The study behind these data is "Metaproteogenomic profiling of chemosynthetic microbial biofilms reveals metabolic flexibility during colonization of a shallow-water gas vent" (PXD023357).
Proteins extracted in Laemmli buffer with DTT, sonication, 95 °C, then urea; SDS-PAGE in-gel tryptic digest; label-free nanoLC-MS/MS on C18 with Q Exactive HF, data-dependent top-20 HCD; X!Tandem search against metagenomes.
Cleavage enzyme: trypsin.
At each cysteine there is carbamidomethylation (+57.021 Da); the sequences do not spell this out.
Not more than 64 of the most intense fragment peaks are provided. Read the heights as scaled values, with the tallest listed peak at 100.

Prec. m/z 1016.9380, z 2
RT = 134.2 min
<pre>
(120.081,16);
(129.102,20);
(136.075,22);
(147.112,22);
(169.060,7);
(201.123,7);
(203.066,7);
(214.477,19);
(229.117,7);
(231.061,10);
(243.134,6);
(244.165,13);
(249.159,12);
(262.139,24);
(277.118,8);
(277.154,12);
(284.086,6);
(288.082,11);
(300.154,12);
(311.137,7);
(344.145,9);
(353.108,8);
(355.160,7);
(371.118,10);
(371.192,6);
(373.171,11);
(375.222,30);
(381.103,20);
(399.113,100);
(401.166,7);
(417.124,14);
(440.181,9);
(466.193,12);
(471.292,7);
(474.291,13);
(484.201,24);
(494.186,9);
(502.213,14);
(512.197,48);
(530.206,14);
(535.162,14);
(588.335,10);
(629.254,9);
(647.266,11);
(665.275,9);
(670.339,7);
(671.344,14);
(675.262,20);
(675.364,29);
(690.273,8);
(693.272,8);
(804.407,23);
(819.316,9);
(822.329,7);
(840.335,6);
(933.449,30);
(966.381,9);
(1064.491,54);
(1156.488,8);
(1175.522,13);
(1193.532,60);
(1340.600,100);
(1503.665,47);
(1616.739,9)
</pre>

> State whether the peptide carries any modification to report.
Yes. Reportable: deamidation on N3.

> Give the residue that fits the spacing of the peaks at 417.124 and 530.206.
The distance between the peaks is 113.082, which fits the residue mass of leucine or isoleucine (L/I), 113.084.

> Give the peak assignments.
  147.11 y1
  262.14 y2
  375.22 y3
  474.29 y4
  588.34 y5
  675.36 y6
  804.41 y7
  933.45 y8
  1064.49 y9
  1193.53 y10
  1340.60 y11
  1503.67 y12
  1616.74 y13
  417.12 b4
  530.21 b5
  693.27 b6
  840.34 b7
  129.10 y1-H2O
  1175.52 y10-H2O
  169.06 b2-H2O
  284.09 b3-H2O
  399.11 b4-H2O
  512.20 b5-H2O
  675.26 b6-H2O
  822.33 b7-H2O
  502.21 a5
  665.28 a6
  201.12 DL-CO internal
  203.07 N(deam)D-CO internal
  229.12 DL internal
  231.06 N(deam)D internal
  249.16 LY-CO internal
  277.12 FE internal
  277.15 LY internal
  288.08 GN(deam)D internal
  311.14 YF internal
  344.15 N(deam)DL internal
  401.17 GN(deam)DL internal
  440.18 YFE internal
  120.08 imm F
  136.08 imm Y

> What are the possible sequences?
1. EGN(deam)DLYFEMEESNVLDK, 98%

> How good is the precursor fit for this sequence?
Calculated m/z 1016.9382 implies an error of -0.2 ppm.

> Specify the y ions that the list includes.
y1, y2, y3, y4, y5, y6, y7, y8, y9, y10, y11, y12 and y13.